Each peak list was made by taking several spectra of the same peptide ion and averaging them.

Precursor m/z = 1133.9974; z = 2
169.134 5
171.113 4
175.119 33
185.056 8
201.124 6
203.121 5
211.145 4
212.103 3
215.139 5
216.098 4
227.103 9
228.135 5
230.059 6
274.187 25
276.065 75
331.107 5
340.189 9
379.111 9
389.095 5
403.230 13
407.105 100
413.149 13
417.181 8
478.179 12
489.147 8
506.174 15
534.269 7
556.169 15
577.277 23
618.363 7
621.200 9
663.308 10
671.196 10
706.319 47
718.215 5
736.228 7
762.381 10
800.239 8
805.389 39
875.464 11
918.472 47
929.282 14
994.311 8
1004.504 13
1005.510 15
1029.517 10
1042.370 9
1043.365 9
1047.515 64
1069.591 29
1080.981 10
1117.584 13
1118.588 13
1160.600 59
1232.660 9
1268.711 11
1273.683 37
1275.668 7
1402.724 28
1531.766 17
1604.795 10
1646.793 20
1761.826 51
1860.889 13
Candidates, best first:
* C(cam)DMVDDEELLELVEM(carb)EVR (secure, 99%)
Calculated monoisotopic mass: 2265.9803 Da; Cleavages seen: 16 of 17; Residues whose order the peaks leave open: C1-D2
Fragment annotation:
mz,ion
175.119,y1
274.187,y2
403.230,y3
577.277,y4
706.319,y5
805.389,y6
918.472,y7
1047.515,y8
1160.600,y9
1273.683,y10
1402.724,y11
1531.766,y12
1646.793,y13
1761.826,y14
1860.889,y15
276.065,b2
407.105,b3
506.174,b4
621.200,b5
736.228,b6
994.311,b8
389.095,b3-H2O
718.215,b6-H2O
379.111,a3
478.179,a4
489.147,internal-DDEE

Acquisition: Source organism: Escherichia coli. Peptide fragmentation: HCD.